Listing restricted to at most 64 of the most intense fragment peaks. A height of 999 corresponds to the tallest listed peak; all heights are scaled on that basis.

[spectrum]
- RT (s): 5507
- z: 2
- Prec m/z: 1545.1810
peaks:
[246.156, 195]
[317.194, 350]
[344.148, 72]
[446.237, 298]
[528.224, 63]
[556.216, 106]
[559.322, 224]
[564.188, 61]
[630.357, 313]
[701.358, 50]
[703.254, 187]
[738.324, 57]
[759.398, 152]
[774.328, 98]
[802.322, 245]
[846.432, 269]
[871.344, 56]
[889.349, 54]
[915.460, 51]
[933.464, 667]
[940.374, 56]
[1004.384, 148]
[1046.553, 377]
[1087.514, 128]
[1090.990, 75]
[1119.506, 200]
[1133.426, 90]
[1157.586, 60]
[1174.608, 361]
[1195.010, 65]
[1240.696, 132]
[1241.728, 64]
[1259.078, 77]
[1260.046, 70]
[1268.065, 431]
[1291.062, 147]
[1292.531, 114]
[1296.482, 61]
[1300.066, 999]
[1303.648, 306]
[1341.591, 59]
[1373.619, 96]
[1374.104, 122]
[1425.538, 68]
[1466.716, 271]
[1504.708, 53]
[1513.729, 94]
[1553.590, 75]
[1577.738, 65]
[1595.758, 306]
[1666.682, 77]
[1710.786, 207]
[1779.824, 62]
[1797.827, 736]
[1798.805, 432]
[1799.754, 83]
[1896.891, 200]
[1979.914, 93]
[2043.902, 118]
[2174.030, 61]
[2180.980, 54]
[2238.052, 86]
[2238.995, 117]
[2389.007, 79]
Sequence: VDEFPLC[Trioxidation]GHM[Oxidation]VSDEYEQLSSEALEAAR
Assignment confidence: probable, 90%
Modified residues: trioxidation on C7 and oxidation on M10 | Elemental formula: C129H197N33O51S2 | Matched intensity: 75% | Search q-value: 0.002 | Organism: Homo sapiens | Observed mass: 3088.347 Da | Residues whose order the peaks leave open: V1-E3, P5-L6, A26-R27
Assignments: 246.156 y2 | 317.194 y3 | 344.148 b3 | 446.237 y4 | 556.216 int(PLC[Trioxidation]GH) | 559.322 y5 | 630.357 y6 | 701.358 b6 | 703.254 int(PLC[Trioxidation]GHM[Oxidation]) | 759.398 y7 | 846.432 y8 | 915.460 y9-18 | 933.464 y9 | 1046.553 y10 | 1090.990 y19^2+ | 1119.506 y20^2+ | 1157.586 y11-17 | 1174.608 y11 | 1195.010 y21^2+ | 1268.065 y23-64^2+ | 1291.062 y23-18^2+ | 1292.531 b11 | 1300.066 y23^2+ | 1303.648 y12 | 1373.619 y24^2+ | 1466.716 y13 | 1577.738 y14-18 | 1595.758 y14 | 1710.786 y15 | 1779.824 y16-18 | 1797.827 y16 | 1896.891 y17 | 1979.914 y18-64 | 2043.902 y18 | 2180.980 y19 | 2389.007 y21

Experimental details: The material is from Homo sapiens. The peptides come from proteins digested with trypsin. Tandem mass spectra were obtained on Q Exactive HF by means of HCD fragmentation.